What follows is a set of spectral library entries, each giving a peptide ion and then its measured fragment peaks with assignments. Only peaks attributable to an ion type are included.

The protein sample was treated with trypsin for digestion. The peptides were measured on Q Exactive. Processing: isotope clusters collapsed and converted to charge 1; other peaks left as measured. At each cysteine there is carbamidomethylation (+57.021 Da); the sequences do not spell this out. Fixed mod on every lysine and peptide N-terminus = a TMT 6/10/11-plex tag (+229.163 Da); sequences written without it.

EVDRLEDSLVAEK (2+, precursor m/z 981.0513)
230.170 70 cleaved tag
331.218 5 a1
359.213 9 b1
376.276 38 y1
458.281 4 b2
505.319 11 y2
514.262 7 internal DRLE
543.786 3 b7++
573.309 14 b3
576.356 20 y3
675.425 7 y4
686.387 2 y10-NH3++
712.382 3 b4-NH3
729.410 5 b4
788.509 3 y5
875.540 28 y6
943.542 3 a6
971.537 6 b6
990.568 5 y7
1069.536 6 b7-NH3
1086.563 41 b7
1232.693 3 y9
1357.753 4 a10
1385.749 3 b10
1388.795 25 y10
1557.833 3 a12
1585.826 10 b12
1602.891 8 y12
1961.096 100 p
Certainty: almost certain, 99%